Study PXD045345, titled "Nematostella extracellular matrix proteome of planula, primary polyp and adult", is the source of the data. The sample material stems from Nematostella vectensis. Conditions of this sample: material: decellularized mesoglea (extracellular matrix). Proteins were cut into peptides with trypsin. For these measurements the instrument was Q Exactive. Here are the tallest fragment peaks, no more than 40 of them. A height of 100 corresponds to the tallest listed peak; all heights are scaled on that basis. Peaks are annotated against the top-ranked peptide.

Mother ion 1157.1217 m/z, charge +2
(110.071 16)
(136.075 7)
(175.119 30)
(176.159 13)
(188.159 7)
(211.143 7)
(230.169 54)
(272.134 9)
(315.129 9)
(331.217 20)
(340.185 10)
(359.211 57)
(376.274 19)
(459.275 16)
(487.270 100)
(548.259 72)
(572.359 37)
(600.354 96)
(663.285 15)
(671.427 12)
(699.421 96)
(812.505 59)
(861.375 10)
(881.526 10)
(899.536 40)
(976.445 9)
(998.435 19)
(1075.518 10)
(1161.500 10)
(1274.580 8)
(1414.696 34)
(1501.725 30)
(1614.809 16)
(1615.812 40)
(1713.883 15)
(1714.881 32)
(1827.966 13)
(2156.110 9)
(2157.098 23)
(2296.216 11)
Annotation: 175.119 -> y1 +R | 548.259 -> y4 +MQN | 663.285 -> y5 +D | 976.445 -> y8 +AIE | 1075.518 -> y9 +V | 1414.696 -> y12 +PIE | 1501.725 -> y13 +S | 1614.809 -> y14 +L | 1713.883 -> y15 +V | 359.211 -> b1 +[TMT6plex]-E | 487.270 -> b2 +Q | 600.354 -> b3 +I | 699.421 -> b4 +V | 812.505 -> b5 +L | 899.536 -> b6 +S | 272.134 -> y2-NH3 | 881.526 -> b6-H2O | 331.217 -> a1 | 459.275 -> a2 | 572.359 -> a3 | 671.427 -> a4 | 211.143 -> internal PI | 340.185 -> internal PIE | 230.169 -> whole tag
Peptide call: [TMT6plex]-EQIVLSPIEVAIEDMQNR - 99%
Theoretical neutral mass: 2312.2249 Da
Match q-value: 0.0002
Species: Nematostella vectensis
Precursor neutral mass: 2312.229 Da